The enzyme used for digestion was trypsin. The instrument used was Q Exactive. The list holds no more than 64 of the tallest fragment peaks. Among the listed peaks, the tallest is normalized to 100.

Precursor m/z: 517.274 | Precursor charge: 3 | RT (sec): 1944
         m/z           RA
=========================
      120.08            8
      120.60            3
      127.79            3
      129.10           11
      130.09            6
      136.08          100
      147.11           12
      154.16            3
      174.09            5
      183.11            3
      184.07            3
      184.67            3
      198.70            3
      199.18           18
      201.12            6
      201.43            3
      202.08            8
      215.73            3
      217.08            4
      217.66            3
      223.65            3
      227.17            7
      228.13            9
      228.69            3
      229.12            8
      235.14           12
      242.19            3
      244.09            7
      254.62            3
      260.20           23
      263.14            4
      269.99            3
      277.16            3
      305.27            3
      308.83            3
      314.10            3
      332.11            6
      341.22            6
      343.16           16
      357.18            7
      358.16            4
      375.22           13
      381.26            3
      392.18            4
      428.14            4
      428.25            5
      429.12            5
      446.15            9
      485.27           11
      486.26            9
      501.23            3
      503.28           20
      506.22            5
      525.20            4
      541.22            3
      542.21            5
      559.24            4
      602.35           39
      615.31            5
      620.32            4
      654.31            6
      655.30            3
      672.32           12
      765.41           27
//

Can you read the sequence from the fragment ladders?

Precursor m/z 517.274 at 3+ works out to 1548.800 Da neutral mass.

Stepping through the y ions from the C-terminus, beginning from water plus a proton (19.018):
y1 147.11: +128.09 = K
y2 260.20: +113.09 = L/I
y3 375.22: +115.02 = D
y4 503.28: +128.06 = Q
y5 602.35: +99.07 = V
y6 765.41: +163.06 = Y
From the final y ion to the full peptide (MH+): 784.40 = a gap (residues unknown)

b series, N-terminal residue first, counted from a proton (1.007):
b2 227.17: +226.16 = a gap consistent with L/I + L/I
b3 341.22: +114.05 = N
b4 428.25: +87.03 = S
b6 672.32: +244.07 = a gap, perhaps D + E, or M(+15.99) + P

Given the precursor mass, the b ion at 672.32 and the y ion at 765.41 break bonds that are 113.08 apart: L/I

The steps fix [226.16 Da]NS[244.07 Da]LYVQDLK, where a mass stands for residues that they leave open. I and L are not distinguished.

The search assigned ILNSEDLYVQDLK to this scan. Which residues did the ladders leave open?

IL accounts for the 226.16 gap (calc. 226.168).
ED accounts for the 244.07 gap (calc. 244.070).
The whole peptide comes to 1548.804 Da, against 1548.800 measured.

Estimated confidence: firm
Peak identities: y(1)-H2O = 129.10 | y(1)-NH3 = 130.09 | imm(Y) = 136.08 | y(1) = 147.11 | NS-CO internal = 174.09 | NS-H2O internal = 184.07 | a(2) = 199.18 | DL-CO internal = 201.12 | NS internal = 202.08 | SE internal = 217.08 | b(2) = 227.17 | LN internal = 228.13 | DL internal = 229.12 | YV-CO internal = 235.14 | y(2)-H2O = 242.19 | QD internal = 244.09 | y(2) = 260.20 | YV internal = 263.14 | LY internal = 277.16 | SED-H2O internal = 314.10 | SED internal = 332.11 | b(3) = 341.22 | VQD internal = 343.16 | QDL internal = 357.18 | EDL internal = 358.16 | y(3) = 375.22 | DLY internal = 392.18 | b(4) = 428.25 | NSED internal = 446.15 | y(4)-H2O = 485.27 | y(4)-NH3 = 486.26 | y(4) = 503.28 | YVQD internal = 506.22 | y(5) = 602.35 | b(6)-H2O = 654.31 | b(6)-NH3 = 655.30 | b(6) = 672.32 | y(6) = 765.41